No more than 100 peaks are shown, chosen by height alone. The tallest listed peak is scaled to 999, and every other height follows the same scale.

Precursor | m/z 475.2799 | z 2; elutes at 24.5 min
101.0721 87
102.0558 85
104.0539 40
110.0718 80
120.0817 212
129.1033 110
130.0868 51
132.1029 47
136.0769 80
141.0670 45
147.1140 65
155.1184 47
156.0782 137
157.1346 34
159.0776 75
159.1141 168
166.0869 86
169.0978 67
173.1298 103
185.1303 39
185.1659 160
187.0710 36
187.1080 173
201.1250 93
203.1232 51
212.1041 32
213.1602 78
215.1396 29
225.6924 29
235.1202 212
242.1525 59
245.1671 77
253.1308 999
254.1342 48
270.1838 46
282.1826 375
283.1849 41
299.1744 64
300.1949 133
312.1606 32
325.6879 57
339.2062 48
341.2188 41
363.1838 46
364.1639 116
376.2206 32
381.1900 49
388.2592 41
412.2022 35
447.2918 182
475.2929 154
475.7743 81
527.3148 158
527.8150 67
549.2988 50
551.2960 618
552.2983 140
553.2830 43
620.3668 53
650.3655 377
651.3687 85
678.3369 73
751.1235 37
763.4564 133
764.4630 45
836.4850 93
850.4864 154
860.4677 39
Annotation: y1 +H at 156.0782, y2 +P at 253.1308, y3 +Q at 381.1900, y5 +GL at 551.2960, y6 +V at 650.3655, y6²⁺ at 325.6879, y7 +L at 763.4564, y8 +S at 850.4864, b2 +VS at 187.1080, b3 +L at 300.1949, y2-H2O at 235.1202, y3-NH3 at 364.1639, b2-H2O at 169.0978, b3-H2O at 282.1826, a2 at 159.1141, int. SL-CO at 173.1298, int. LV-CO at 185.1659, int. SL at 201.1250, int. LV at 213.1602, int. LQ at 242.1525, int. LVG at 270.1838, int. GLQ at 299.1744, int. LQP at 339.2062, Q immonium at 101.0721, H immonium at 110.0718, y2 isotope at 254.1342, b3-H2O isotope at 283.1849, y5 isotope at 552.2983, y6 isotope at 651.3687, y7 isotope at 764.4630
Best candidate: VSLVGLQPH (confidence 0.99)
PTMs: none; Calculated monoisotopic mass: 948.5393 Da; Error: +6.3 ppm; Cleavages seen: 7 of 8; Observed mass: 948.545 Da; Residues the ladder does not order: G5-L6

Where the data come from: Sample source (organism): Desulfofundulus sp. TPOSR. Sample conditions: strain: TPOSR (DSM 110707); genome: GCF_011393055.1; material: cells; treatment: methanol (20 mM) as electron donor; time: mid-exponential phase. Proteolysis was carried out with trypsin. For these measurements the instrument was Orbitrap Exploris 480 and fragmentation was done by HCD.